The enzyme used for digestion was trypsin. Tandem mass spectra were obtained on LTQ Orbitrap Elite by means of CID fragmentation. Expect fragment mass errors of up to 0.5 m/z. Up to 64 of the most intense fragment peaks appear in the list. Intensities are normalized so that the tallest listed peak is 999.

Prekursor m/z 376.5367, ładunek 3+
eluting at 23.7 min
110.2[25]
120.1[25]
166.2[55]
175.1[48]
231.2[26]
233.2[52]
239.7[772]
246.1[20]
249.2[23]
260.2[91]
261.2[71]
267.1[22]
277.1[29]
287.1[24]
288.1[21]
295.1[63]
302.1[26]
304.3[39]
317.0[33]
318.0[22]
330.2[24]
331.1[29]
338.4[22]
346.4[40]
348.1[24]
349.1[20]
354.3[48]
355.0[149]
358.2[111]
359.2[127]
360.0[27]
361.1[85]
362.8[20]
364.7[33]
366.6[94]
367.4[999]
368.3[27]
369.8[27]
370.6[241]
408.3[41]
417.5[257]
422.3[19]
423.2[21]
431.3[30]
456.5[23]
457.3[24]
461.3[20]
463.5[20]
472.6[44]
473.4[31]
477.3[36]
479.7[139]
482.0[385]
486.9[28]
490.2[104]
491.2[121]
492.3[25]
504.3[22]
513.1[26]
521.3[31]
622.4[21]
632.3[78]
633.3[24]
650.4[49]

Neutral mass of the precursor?
1126.588 Da, the result of (m/z minus 1.00728) times 3.

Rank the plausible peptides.
  [Formyl]-HELIEFRR - probable, 90%

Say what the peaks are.
110.2 -> imm H; 120.1 -> imm F; 175.1 -> y1; 239.7 -> y3++; 267.1 -> a2; 277.1 -> b2-H2O; 361.1 -> y5++; 370.6 -> parent-H2O+++; 408.3 -> b3; 417.5 -> y6++; 477.3 -> b7++; 482.0 -> y7++; 521.3 -> b4; 650.4 -> b5

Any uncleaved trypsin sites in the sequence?
The chain stayed uncut after R7, which makes 1.

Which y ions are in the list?
y1, y3, y5, y6 and y7.

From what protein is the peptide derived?
Clathrin heavy chain 1 (CLTC, Q00610), residues 1502 to 1509.